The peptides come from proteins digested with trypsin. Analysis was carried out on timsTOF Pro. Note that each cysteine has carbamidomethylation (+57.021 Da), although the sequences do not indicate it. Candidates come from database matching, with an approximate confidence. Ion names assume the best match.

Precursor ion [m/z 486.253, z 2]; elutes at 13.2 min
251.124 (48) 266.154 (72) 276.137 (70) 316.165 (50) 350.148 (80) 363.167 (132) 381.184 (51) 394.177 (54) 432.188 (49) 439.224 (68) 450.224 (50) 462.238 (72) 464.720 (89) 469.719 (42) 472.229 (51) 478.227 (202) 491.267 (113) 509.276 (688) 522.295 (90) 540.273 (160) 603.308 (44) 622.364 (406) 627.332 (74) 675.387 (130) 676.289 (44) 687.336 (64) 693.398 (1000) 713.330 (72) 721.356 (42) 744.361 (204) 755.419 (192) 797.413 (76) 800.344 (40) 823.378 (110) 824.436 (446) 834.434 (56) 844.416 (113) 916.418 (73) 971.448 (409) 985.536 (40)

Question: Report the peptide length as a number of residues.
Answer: It contains 8 residues.

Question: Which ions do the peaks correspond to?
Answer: y4+ 509.276; y5+ +L 622.364; y6+ +A 693.398; y7+ +M 824.436; b3+ +FMA 350.148; y4-H2O+ 491.267; a2+ 251.124; int MAL 316.165

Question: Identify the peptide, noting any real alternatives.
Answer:
1. FMALPQHK	99%